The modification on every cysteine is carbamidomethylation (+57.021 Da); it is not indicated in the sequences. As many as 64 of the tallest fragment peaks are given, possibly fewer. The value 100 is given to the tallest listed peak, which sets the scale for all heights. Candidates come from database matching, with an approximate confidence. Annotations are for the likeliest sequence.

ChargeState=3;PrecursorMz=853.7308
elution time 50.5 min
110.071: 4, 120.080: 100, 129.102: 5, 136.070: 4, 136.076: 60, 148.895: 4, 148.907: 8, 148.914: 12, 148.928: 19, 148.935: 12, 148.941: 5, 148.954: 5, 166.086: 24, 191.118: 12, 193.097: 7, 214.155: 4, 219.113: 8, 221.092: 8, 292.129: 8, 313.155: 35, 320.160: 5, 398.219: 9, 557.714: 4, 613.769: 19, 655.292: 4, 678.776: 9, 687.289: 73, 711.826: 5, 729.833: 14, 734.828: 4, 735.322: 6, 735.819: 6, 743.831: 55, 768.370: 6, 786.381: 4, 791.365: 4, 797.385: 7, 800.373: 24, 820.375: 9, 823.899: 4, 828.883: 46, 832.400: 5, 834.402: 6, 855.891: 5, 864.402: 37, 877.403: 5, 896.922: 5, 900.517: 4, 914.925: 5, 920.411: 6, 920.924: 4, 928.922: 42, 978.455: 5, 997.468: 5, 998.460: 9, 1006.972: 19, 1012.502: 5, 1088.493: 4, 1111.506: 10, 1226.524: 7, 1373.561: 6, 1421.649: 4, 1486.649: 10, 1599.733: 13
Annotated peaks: 166.086: y1 +F, 313.155: y2 +F, 398.219: b3 +FLH, 834.402: b7, 997.468: b8 +Y, 1111.506: b9 +N, 1226.524: b10 +D, 613.769: b10++, 1373.561: b11 +M(ox), 687.289: b11++, 1486.649: b12 +L, 743.831: b12++, 1599.733: b13 +L, 800.373: b13++, 828.883: b14++ +G, 864.402: b15++ +A, 928.922: b16++ +E, 978.455: b17++ +V, 1006.972: b18++ +G, 1088.493: b19++ +Y, 678.776: b11-NH3++, 734.828: b12-H2O++, 735.322: b12-NH3++, 791.365: b13-H2O++, 820.375: b14-NH3++, 855.891: b15-NH3++, 920.411: b16-NH3++, 998.460: b18-NH3++, 832.400: p-CH4SO+++, 191.118: internal AF-CO, 193.097: internal GY-CO, 219.113: internal AF, 221.092: internal GY, 292.129: internal GYA, 320.160: internal VGY, 110.071: Imm-H, 120.080: Imm-F, 136.076: Imm-Y, 735.819: b12-NH3++ 13C
Top candidate: FLHANHNYNDM(ox)LLGAEVGYAFF, 0.99
Chemical formula: C119H163N29O33S
Calculated monoisotopic mass: 2558.1689 Da
Precursor error: +0.7 ppm
Explained intensity: 82%
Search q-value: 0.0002
Measured neutral mass: 2558.171 Da
Residues the ladder does not order: F1-H3, A4-N7

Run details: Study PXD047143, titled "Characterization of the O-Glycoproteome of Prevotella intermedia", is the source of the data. The origin of the sample is Prevotella intermedia ATCC 25611 = DSM 20706. Experimental condition: strain: ATCC 25611. For digestion, trypsin was used. Instrument: Orbitrap Fusion Lumos.